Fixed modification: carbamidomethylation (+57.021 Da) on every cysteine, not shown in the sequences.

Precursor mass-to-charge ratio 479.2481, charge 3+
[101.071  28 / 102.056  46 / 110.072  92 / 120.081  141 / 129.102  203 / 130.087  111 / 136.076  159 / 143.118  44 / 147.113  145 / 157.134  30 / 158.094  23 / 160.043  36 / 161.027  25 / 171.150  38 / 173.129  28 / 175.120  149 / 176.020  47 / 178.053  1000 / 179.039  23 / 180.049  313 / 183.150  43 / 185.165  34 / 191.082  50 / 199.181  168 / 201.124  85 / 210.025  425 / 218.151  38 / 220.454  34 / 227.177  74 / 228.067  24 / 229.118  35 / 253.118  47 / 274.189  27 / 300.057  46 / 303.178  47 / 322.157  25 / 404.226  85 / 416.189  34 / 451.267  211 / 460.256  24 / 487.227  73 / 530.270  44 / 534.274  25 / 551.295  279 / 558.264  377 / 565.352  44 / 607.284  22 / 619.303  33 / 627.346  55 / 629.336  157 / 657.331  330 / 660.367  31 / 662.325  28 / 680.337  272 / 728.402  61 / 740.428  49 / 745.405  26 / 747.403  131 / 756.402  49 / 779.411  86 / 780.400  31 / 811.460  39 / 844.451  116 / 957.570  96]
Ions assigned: 175.12 [y1], 303.18 [y2], 404.23 [y3], 551.30 [y4], 680.34 [y5], 779.41 [y6], 416.19 [b4], 487.23 [b5], 558.26 [b6], 657.33 [b7], 756.40 [b8], 158.09 [y1-NH3], 534.27 [y4-NH3], 662.33 [y5-H2O], 530.27 [a6], 629.34 [a7], 728.40 [a8], 101.07 [immonium Q], 102.06 [immonium E], 120.08 [immonium F]
Hits:
* SRGDAAVVEFTQR (99%)
Elemental formula: C60H98N20O21
Calculated monoisotopic mass: 1434.7215 Da
Mass error: +0.6 ppm
Explained intensity: 35%
Bond coverage: 9 of 12
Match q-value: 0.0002
Precursor neutral mass: 1434.722 Da

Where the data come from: Digested with trypsin. The peptides were measured on Orbitrap Fusion. The peak lists were processed by MaxQuant, which moves fragments of known charge to their 1+ m/z.